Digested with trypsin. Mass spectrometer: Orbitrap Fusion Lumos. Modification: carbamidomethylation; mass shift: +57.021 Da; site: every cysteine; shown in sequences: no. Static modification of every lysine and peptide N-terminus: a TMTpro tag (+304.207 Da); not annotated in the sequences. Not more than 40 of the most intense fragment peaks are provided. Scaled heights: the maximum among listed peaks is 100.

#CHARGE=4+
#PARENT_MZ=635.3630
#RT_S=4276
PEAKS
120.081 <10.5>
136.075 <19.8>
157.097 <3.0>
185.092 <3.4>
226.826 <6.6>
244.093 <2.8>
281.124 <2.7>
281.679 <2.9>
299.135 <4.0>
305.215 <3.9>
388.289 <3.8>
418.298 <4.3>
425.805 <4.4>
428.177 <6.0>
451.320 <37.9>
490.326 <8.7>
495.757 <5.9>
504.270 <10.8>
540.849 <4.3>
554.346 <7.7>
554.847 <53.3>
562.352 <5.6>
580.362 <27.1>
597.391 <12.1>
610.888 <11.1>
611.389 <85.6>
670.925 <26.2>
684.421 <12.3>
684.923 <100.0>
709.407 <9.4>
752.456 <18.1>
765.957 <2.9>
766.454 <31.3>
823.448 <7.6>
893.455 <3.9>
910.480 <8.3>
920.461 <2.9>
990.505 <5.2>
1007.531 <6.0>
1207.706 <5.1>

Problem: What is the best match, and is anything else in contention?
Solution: IKEELFYPSNEEK
Estimated confidence: 99%

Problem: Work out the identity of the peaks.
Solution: 120.081 (imm. F); 136.075 (imm. Y); 157.097 (internal PS-CO); 185.092 (internal PS); 244.093 (internal NE); 281.124 (internal PSN-H2O); 281.679 (y2-H2O^2); 299.135 (internal PSN); 305.215 (cleaved tag); 418.298 (b1); 425.805 (b2^2); 428.177 (internal PSNE); 451.320 (y1); 490.326 (b3^2); 495.757 (y6-NH3^2); 504.270 (y6^2); 554.847 (b4^2); 562.352 (y2-H2O); 580.362 (y2); 611.389 (b5^2); 684.923 (b6^2); 709.407 (y3); 766.454 (b7^2); 823.448 (y4); 893.455 (y5-NH3); 910.480 (y5); 990.505 (y6-NH3); 1007.531 (y6)

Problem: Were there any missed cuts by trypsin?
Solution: Cleavage was missed after K2, for a total of 1.